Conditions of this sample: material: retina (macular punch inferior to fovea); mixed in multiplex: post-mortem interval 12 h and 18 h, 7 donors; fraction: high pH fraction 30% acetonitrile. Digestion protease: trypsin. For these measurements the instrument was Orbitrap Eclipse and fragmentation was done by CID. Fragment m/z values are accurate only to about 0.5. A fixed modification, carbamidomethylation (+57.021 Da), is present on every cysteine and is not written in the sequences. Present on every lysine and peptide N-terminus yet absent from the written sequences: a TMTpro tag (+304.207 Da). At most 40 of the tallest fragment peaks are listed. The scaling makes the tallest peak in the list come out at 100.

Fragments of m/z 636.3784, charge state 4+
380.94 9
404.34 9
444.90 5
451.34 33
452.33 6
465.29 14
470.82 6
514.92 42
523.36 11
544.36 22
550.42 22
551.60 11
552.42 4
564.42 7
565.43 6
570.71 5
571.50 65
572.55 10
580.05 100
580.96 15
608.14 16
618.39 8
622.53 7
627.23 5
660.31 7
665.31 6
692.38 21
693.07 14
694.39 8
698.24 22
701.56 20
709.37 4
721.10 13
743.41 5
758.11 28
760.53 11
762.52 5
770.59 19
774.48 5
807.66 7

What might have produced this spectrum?
VPAGNWVLIEGVDQPIVK
Confidence: secure

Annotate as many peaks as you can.
451.34 = y1 +K, 550.42 = y2 +V, 760.53 = y4 +PI, 380.94 = y4++, 444.90 = y5++ +Q, 701.56 = y10++, 758.11 = y11++ +L, 807.66 = y12++ +V, 404.34 = b1 +V, 743.41 = b5, 514.92 = b7++ +WV, 571.50 = b8++ +L, 692.38 = b10++ +IE, 721.10 = b11++ +G, 770.59 = b12++ +V, 544.36 = a3, 452.33 = y1 13C

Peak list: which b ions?
b1, b5, b7, b8, b10, b11 and b12.